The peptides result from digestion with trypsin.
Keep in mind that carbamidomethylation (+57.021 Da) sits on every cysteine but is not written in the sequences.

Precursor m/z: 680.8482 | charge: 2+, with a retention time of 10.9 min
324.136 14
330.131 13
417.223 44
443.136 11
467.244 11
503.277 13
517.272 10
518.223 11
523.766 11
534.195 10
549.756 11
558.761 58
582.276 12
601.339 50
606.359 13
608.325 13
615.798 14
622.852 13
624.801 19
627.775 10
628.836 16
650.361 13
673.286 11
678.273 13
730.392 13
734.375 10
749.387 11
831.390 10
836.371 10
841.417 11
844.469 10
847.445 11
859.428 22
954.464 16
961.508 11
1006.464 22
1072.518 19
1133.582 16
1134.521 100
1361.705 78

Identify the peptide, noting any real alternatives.
  IIQM(ox)EEAIQNR (0.99)

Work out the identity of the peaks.
330.13 int EEA | 417.22 y_3 | 558.76 y_9-H2O++ | 601.34 y_5 | 615.80 y_10-NH3++ | 730.39 y_6 | 831.39 b_7 | 841.42 y_7-H2O | 859.43 y_7 | 1006.46 y_8 | 1072.52 b_9 | 1134.52 y_9

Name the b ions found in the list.
b7 and b9.

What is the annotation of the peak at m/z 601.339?
Peak at m/z 601.339, assigned y_5: the last 5 residues (AIQNR), charge 1+.

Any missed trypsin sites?
None.